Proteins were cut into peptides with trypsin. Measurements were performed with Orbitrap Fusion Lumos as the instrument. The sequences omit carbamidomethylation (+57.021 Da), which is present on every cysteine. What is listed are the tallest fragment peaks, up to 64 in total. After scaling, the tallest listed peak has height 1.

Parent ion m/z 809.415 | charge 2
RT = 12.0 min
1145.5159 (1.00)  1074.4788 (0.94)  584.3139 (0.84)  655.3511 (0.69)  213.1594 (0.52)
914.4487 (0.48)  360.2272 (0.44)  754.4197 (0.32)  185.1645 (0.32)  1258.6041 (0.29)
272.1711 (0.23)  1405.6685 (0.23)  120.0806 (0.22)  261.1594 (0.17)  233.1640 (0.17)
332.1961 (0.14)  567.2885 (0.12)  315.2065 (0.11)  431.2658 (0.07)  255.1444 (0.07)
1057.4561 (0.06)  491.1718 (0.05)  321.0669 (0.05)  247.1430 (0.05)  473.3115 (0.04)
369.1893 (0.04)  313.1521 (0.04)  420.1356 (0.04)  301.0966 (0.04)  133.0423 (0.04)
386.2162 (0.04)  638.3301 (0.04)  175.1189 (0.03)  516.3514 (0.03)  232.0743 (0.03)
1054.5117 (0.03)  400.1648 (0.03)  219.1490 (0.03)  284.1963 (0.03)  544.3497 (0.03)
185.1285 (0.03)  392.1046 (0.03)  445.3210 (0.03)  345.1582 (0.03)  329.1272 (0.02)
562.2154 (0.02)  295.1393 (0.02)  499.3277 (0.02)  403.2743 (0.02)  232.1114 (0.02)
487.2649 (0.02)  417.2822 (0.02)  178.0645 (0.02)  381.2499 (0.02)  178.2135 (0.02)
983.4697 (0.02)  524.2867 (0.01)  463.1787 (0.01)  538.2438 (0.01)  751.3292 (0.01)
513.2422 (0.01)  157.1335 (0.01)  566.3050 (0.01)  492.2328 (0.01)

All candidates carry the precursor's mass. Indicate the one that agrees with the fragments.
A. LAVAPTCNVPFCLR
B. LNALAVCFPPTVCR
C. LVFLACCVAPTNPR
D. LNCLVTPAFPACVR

C.

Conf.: secure
Ion assignments:
m/z 1145.5159: y10
m/z 1074.4788: y9
m/z 584.3139: y5
m/z 655.3511: y6
m/z 213.1594: b2
m/z 914.4487: y8
m/z 360.2272: b3
m/z 754.4197: y7
m/z 185.1645: a2
m/z 1258.6041: y11
m/z 272.1711: y2
m/z 1405.6685: y12
m/z 120.0806: imm. F
m/z 261.1594: int. FL
m/z 233.1640: int. FL-CO
m/z 332.1961: int. FLA
m/z 567.2885: y5-NH3
m/z 431.2658: int. VFLA
m/z 255.1444: y2-NH3
m/z 1057.4561: y9-NH3
m/z 491.1718: int. ACCV
m/z 321.0669: int. CC
m/z 247.1430: int. VF
m/z 473.3115: b4
m/z 369.1893: y3-NH3
m/z 313.1521: int. PTN
m/z 420.1356: int. CCV
m/z 133.0423: imm. C(cam)
m/z 386.2162: y3
m/z 638.3301: y6-NH3
m/z 175.1189: y1
m/z 516.3514: a5
m/z 232.0743: int. AC
m/z 219.1490: int. VF-CO
m/z 544.3497: b5
m/z 185.1285: int. LA
m/z 392.1046: int. ACC
m/z 345.1582: int. LAC
m/z 295.1393: int. PTN-H2O
m/z 487.2649: y4
m/z 157.1335: int. LA-CO
m/z 566.3050: y5-H2O